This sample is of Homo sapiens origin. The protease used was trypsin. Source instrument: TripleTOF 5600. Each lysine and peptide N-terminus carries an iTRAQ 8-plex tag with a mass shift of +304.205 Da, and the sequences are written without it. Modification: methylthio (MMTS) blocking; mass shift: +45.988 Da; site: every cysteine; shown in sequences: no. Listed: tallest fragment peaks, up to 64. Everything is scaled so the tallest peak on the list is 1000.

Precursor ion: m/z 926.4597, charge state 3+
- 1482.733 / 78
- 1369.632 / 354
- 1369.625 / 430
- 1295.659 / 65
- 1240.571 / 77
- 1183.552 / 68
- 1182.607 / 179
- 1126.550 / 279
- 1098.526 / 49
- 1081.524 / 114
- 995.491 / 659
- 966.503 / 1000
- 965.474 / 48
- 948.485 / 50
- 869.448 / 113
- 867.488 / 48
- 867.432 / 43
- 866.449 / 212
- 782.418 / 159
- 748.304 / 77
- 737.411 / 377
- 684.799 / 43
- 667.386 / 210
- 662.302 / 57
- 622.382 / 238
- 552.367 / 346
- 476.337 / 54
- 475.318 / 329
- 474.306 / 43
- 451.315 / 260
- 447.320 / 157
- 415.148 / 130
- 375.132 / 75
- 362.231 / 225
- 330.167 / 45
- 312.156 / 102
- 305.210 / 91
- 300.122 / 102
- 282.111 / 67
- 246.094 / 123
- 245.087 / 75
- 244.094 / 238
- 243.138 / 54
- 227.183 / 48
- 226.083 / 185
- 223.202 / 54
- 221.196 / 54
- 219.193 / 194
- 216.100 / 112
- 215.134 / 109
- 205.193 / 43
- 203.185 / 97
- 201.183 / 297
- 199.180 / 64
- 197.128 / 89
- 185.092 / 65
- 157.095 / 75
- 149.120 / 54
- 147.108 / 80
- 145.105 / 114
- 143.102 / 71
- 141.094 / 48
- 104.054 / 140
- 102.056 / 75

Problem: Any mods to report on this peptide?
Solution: No, nothing to report.

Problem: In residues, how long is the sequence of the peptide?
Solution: 19 residues.

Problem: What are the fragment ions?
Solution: 451.315 y1 +K; 552.367 y2 +T; 667.386 y3 +D; 782.418 y4 +D; 869.448 y5 +S; 966.503 y6 +P; 1081.524 y7 +D; 1295.659 y9 +LT; 362.231 b1 +G; 475.318 b2 +L; 622.382 b3 +F; 737.411 b4 +D; 866.449 b5 +E; 995.491 b6 +E; 1126.550 b7 +M; 1240.571 b8 +N; 1369.625 b9 +E; 1482.733 b10 +I; 948.485 y6-H2O; 447.320 a2; 157.095 int. PS-CO; 185.092 int. PS; 226.083 int. NE-H2O; 244.094 int. NE; 312.156 int. LTD-H2O; 330.167 int. LTD; 375.132 int. EMN; 102.056 imm. E; 104.054 imm. M; 305.210 whole tag

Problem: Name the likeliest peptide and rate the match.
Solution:
* GLFDEEMNEILTDPSDDTK (secure, 99%)

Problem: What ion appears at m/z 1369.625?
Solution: The signal at m/z 1369.625 is annotated b9: the first 9 residues (GLFDEEMNE), charge 1+.